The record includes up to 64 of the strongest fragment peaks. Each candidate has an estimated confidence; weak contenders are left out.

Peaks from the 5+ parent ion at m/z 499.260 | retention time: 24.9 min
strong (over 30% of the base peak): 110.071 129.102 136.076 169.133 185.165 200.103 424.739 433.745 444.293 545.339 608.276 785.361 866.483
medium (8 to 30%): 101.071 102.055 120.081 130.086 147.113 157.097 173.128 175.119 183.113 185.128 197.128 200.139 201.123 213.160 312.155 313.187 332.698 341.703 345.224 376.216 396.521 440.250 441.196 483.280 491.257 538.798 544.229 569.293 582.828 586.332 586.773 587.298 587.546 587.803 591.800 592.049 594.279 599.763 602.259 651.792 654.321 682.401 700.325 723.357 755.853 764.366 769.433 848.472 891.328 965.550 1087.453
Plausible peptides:
* KPVDEYKDCHLAQVPSHTVVAR - 0.99
Mods: none
Calculated monoisotopic mass: 2491.2642 Da
Explained intensity: 65%
Bond coverage: 13 of 21
Source protein: Serotransferrin (TF, P02787)
Position in protein: 252-273
Species: Homo sapiens
Observed mass: 2491.264 Da
Order not fixed by the main ion series: K1-V3, Y6-H10, A12-Q13, V20-A21
Labelled peaks: imm Q (101.071); imm E (102.055); imm H (110.071); imm Y (136.076); internal-PV-CO (169.133); internal-TV-CO (173.128); y1 (175.119); internal-TV-H2O (183.113); internal-LA (185.128); internal-PV (197.128); internal-AQ (200.103); internal-TV (201.123); internal-PVD (312.155); internal-LAQ (313.187); y6-H2O++ (332.698); y6++ (341.703); y3 (345.224); y7-H2O++ (376.216); y8-H2O++ (424.739); y8++ (433.745); b4 (440.250); internal-PVDE (441.196); y4 (444.293); y9++ (483.280); y10-NH3++ (538.798); y5 (545.339); b5 (569.293); y11++ (582.828); b10-NH3++ (599.763); b10++ (608.276); y6 (682.401); y19+++ (723.357); b13-NH3++ (755.853); b13++ (764.366); y7 (769.433); y8-H2O (848.472); y8 (866.483); y9 (965.550)

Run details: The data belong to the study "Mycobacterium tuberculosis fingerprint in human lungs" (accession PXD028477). The study covers Homo sapiens and Mycobacterium tuberculosis H37Rv. Sample details: material: exhaled breath condensate; extract: total protein, trypsin digest. Protease used: trypsin. Instrument = Q Exactive HF-X.